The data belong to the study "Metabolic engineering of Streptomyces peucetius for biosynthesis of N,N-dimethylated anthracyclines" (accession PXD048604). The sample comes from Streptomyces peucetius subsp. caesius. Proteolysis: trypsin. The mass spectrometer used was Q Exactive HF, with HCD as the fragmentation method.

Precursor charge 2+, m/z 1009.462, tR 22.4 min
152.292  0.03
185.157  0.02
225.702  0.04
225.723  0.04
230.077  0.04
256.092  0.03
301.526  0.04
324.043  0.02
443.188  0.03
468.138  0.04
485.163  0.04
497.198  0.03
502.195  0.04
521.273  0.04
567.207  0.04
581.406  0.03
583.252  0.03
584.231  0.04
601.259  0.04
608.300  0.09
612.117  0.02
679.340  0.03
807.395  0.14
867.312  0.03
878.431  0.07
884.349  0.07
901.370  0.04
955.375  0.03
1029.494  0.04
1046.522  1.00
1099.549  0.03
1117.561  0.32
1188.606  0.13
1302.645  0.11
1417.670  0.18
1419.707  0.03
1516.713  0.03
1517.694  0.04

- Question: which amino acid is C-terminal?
  It is arginine (R).

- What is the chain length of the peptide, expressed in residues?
  22 residues long.

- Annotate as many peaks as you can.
  521.273 = y5, 608.300 = y6, 679.340 = y7, 807.395 = y9, 878.431 = y10, 1046.522 = y12, 1117.561 = y13, 1188.606 = y14, 1302.645 = y15, 1417.670 = y16, 1516.713 = y17, 502.195 = b5, 601.259 = b6, 901.370 = b9, 1029.494 = y12-NH3, 1099.549 = y13-H2O, 256.092 = b3-H2O, 485.163 = b5-NH3, 583.252 = b6-H2O, 584.231 = b6-NH3, 884.349 = b9-NH3, 955.375 = b10-NH3, 230.077 = int DN, 443.188 = int DNNV

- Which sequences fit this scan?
  SADNNVDNAAPAAGAASGTTSR
Estimated probability: 99%
Alternatives: none

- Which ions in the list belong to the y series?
  y5, y6, y7, y9, y10, y12, y13, y14, y15, y16 and y17.